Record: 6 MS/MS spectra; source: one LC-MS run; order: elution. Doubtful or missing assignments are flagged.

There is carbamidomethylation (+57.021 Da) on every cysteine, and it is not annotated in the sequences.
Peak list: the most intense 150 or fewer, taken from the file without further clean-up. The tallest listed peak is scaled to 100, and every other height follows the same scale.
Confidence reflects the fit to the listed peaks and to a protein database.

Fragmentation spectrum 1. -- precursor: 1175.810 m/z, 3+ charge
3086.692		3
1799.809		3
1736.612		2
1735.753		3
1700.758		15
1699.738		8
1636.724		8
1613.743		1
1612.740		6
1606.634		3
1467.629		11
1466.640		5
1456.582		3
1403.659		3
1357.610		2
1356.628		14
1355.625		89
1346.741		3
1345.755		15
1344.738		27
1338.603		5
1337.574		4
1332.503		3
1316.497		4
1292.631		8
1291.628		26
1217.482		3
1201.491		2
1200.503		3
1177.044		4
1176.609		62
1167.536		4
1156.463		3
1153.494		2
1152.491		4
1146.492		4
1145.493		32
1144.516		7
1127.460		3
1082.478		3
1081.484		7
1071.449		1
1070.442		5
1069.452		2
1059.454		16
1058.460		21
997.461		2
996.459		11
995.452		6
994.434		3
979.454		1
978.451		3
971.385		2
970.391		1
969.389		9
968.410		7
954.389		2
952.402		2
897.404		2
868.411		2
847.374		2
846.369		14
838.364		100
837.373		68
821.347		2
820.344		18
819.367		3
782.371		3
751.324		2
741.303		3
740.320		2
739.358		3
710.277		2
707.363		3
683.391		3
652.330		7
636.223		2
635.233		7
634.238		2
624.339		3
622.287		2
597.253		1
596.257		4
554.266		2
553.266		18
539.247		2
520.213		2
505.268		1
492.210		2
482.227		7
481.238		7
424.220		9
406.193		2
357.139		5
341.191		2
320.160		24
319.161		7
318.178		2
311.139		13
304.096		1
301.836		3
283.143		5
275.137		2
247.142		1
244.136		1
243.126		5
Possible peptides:
#1 GYVM[+15.9949]SDWNAQHTTN[+0.9840]GAANSGMDMTMPGSDYNGK [0.40]
#2 GYVMSDWNAQHTTNGAANSGM[+15.9949]DMTMPGSDYNGK at M+1 [0.35]
#3 GYVM[+15.9949]SDWNAQHTTNGAAN[+0.9840]SGMDMTMPGSDYNGK [0.10]
Observed mass: 3524.408 Da
Peak assignments (top candidate): 304.096 = internal-GMD; 318.178 = y3; 320.160 = b3; 357.139 = internal-PGSD; 481.238 = y4; 596.257 = y5; 740.320 = y7; 819.367 = y8-H2O; 820.344 = y8-NH3; 821.347 = y8-NH3 iso1; 837.373 = y8; 952.402 = y19^2+; 968.410 = y9; 969.389 = b8; 970.391 = b8 iso1; 1069.452 = y10; 1200.503 = y11; 1456.582 = b28-H2O^2+

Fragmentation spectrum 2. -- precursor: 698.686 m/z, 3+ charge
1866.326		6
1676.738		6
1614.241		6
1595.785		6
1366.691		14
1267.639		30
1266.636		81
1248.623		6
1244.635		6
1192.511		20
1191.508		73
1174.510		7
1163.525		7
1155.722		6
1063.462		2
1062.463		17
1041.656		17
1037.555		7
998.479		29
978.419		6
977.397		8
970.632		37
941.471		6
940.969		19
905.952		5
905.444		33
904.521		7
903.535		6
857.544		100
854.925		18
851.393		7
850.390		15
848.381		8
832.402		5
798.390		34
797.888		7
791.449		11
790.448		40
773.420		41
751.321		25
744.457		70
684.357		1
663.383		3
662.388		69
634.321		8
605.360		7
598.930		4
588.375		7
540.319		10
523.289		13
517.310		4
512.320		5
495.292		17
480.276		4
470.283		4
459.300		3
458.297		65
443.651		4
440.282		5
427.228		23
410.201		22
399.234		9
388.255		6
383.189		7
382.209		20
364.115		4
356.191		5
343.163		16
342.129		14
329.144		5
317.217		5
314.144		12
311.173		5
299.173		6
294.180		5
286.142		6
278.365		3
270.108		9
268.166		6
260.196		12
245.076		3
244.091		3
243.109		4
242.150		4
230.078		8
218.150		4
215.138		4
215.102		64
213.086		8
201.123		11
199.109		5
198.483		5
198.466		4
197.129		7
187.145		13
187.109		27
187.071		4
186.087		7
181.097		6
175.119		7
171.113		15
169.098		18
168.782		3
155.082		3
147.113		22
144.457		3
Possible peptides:
#1 VDATLNDVPDEIQGFPTIK and a sodium ion in place of a proton (+21.982 Da), position not fixed by the fragments [0.90]
Observed mass: 2093.036 Da
Peak assignments: 147.113 = y1; 187.109 = a2; 215.102 = b2; 260.196 = y2; 286.142 = b3; 294.180 = y5-H2O^2+; 299.173 = internal-IQG; 342.129 = internal-PDE; 440.282 = y4-H2O; 458.297 = y4; 459.300 = y4 iso1; 605.360 = y5; 662.388 = y6; 751.321 = b7; 773.420 = y7-NH3; 790.448 = y7; 791.449 = y7 iso1; 797.888 = y14^2+; 850.390 = b8; 851.393 = b8 iso1; 903.535 = y8; 1062.463 = b10; 1063.462 = b10 iso1; 1191.508 = b11; 1192.511 = b11 iso1; 1244.635 = y11

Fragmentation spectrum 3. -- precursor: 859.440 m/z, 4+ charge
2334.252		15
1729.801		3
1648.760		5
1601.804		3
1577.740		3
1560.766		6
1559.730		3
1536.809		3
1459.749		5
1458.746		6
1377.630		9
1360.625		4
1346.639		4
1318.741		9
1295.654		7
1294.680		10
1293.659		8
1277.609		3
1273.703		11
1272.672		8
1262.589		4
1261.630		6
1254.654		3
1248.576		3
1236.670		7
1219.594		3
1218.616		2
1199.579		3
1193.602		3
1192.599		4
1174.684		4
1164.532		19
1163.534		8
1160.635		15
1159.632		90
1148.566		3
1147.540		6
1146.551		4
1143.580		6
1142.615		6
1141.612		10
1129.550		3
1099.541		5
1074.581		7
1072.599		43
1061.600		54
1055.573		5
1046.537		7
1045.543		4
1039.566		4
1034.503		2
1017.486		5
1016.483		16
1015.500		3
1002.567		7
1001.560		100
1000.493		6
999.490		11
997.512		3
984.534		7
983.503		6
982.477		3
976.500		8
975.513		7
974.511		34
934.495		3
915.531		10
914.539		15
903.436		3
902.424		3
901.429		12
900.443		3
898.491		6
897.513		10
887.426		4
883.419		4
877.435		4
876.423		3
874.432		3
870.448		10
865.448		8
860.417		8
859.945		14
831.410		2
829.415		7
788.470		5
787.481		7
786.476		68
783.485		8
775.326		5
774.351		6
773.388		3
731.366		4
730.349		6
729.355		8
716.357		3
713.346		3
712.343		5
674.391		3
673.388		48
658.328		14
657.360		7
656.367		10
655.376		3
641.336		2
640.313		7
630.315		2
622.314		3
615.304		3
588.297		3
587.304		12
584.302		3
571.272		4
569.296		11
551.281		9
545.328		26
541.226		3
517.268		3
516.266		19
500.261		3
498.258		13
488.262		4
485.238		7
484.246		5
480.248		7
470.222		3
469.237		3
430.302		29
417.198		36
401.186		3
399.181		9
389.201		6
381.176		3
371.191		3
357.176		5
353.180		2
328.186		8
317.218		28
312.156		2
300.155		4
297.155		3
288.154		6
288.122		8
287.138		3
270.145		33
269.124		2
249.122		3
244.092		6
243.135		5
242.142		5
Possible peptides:
#1 STVEVAAQN[+0.9840]VFNKPNGAFTGEISASQLQDLGIK [0.60]
#2 STVEVAAQNVFNKPN[+0.9840]GAFTGEISASQLQDLGIK [0.20]
#3 STVEVAAQ[+0.9840]NVFNKPNGAFTGEISASQLQDLGIK [0.10]
These differ only in where the modification sits.
Observed mass: 3433.731 Da
Peak assignments (top candidate): 243.135 = internal-EI; 244.092 = internal-QN[+0.9840]; 249.122 = internal-FT; 269.124 = internal-PNG; 270.145 = b3-H2O; 288.154 = b3; 300.155 = internal-EVA; 317.218 = y3; 328.186 = internal-VEV; 357.176 = internal-LQD; 371.191 = internal-EVAA; 389.201 = a4; 417.198 = b4; 430.302 = y4; 485.238 = internal-QLQD; 498.258 = b5-H2O; 516.266 = b5; 517.268 = b5 iso1; 545.328 = y5; 569.296 = b6-H2O; 587.304 = b6; 655.376 = y6-H2O; 656.367 = y6-NH3; 673.388 = y6; 674.391 = y6 iso1; 786.476 = y7; 787.481 = y7 iso1; 829.415 = b16^2+; 883.419 = b9-H2O; 897.513 = y8-NH3; 901.429 = b9; 914.539 = y8; 982.477 = b10-H2O; 984.534 = y9-NH3; 1001.560 = y9; 1002.567 = y9 iso1; 1055.573 = y10-NH3; 1072.599 = y10; 1129.550 = b11-H2O; 1141.612 = y11-H2O; 1142.615 = y11-H2O iso1; 1159.632 = y11; 1160.635 = y11 iso1

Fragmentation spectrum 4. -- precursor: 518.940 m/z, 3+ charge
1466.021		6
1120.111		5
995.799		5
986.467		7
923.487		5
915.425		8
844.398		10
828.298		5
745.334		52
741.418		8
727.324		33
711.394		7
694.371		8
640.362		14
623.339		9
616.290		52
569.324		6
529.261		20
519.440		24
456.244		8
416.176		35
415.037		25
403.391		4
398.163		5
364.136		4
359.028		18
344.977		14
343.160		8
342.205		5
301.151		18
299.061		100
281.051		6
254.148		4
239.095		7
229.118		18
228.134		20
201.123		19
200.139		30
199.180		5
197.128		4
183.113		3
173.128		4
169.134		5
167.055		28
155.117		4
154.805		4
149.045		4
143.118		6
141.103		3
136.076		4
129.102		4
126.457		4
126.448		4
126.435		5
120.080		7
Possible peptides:
#1 NLDLLAAVESLDN[-17.0265]GK [0.75]
Observed mass: 1553.798 Da
Peak assignments: 129.102 = y1-H2O; 173.128 = internal-SL-CO; 183.113 = internal-SL-H2O; 200.139 = a2; 201.123 = internal-SL; 228.134 = b2; 229.118 = internal-LD; 301.151 = y3; 343.160 = b3; 398.163 = y4-H2O; 416.176 = y4; 456.244 = b4; 529.261 = y5; 569.324 = b5; 616.290 = y6; 623.339 = b6-NH3; 640.362 = b6; 694.371 = b7-NH3; 711.394 = b7; 727.324 = y7-H2O; 745.334 = y7; 844.398 = y8; 915.425 = y9; 986.467 = y10

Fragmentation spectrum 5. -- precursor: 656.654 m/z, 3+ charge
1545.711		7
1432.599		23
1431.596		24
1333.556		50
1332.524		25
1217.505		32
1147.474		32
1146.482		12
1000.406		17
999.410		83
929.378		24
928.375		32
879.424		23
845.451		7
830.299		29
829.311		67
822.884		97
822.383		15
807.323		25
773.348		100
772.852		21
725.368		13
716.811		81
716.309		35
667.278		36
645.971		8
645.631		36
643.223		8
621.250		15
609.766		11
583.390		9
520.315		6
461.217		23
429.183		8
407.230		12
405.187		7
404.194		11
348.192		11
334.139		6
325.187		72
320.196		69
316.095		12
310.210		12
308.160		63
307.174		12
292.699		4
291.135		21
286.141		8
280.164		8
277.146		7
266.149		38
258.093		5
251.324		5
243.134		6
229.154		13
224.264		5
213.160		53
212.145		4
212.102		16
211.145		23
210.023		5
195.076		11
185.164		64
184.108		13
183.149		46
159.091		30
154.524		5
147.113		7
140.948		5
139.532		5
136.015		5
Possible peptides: not identified
Observed mass: 1966.940 Da

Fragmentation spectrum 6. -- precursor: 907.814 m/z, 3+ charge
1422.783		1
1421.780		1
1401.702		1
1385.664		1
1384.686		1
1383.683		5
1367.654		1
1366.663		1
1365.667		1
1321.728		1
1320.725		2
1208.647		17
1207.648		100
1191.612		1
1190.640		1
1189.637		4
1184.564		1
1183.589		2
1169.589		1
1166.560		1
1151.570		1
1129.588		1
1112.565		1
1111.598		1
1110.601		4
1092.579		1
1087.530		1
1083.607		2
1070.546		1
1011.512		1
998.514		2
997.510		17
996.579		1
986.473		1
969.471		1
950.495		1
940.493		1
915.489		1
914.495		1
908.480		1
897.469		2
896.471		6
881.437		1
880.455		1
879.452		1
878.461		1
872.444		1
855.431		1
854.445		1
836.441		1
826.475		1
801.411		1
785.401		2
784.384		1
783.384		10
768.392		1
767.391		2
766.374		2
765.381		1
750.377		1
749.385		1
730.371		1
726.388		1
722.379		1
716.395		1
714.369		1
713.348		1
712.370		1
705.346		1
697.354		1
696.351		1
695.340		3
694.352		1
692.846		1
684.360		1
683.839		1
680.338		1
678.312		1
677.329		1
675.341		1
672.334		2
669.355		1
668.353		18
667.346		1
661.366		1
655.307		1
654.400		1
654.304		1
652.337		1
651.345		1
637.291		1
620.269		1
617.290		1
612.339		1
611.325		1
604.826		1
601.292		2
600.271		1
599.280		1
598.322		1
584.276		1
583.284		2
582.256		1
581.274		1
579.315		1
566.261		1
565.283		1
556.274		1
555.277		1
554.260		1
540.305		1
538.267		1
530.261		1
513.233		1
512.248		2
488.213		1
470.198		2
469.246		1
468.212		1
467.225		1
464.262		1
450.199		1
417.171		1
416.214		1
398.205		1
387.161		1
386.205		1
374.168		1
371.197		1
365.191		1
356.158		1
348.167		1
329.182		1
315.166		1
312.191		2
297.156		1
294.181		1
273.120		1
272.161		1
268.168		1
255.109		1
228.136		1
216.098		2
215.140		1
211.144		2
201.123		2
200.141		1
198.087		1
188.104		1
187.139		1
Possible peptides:
#1 SLNTNSIALNTGNTIPITLDGFVW[+3.9949]R [0.90]
Monoisotopic mass: 2720.4133 Da
Observed mass: 2720.420 Da
Order not fixed by the main ion series: S1-L2, N10-T11, G12-N13, W24-R25
Peak assignments: 188.104 = internal-NT-CO; 198.087 = internal-NT-H2O; 200.141 = internal-LN-CO; 201.123 = b2; 211.144 = internal-IP; 215.140 = internal-TI; 216.098 = internal-NT; 228.136 = internal-LN; 255.109 = internal-NTG-H2O; 272.161 = internal-SIA; 273.120 = internal-NTG; 294.181 = internal-TIP-H2O; 297.156 = b3-H2O; 312.191 = internal-TIP; 315.166 = b3; 329.182 = internal-LNT; 348.167 = y2-NH3; 365.191 = y2; 374.168 = internal-TGNT; 386.205 = internal-NSIA; 387.161 = internal-NTGN; 398.205 = b4-H2O; 416.214 = b4; 417.171 = internal-NTNS; 464.262 = y3; 512.248 = b5-H2O; 513.233 = b5-NH3; 530.261 = b5; 540.305 = internal-PITLD; 599.280 = b6-H2O; 611.325 = y4; 617.290 = b6; 668.353 = y5; 669.355 = y5 iso1; 712.370 = b7-H2O; 713.348 = b7-NH3; 730.371 = b7; 783.384 = y6; 784.384 = y6 iso1; 801.411 = b8; 878.461 = y7-H2O; 896.471 = y7; 897.469 = y7 iso1; 914.495 = b9; 997.510 = y8; 998.514 = y8 iso1; 1011.512 = b10-NH3; 1092.579 = y9-H2O; 1110.601 = y9; 1111.598 = y9 iso1; 1112.565 = b11-NH3; 1129.588 = b11; 1169.589 = b12-NH3; 1189.637 = y10-H2O; 1190.640 = y10-H2O iso1; 1207.648 = y10; 1208.647 = y10 iso1; 1320.725 = y11; 1321.728 = y11 iso1; 1383.683 = b14-H2O; 1384.686 = b14-H2O iso1; 1401.702 = b14; 1421.780 = y12; 1422.783 = y12 iso1

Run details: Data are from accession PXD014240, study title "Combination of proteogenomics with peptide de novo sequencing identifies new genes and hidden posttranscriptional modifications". Source species: Sordaria macrospora. The protein sample was treated with trypsin for digestion.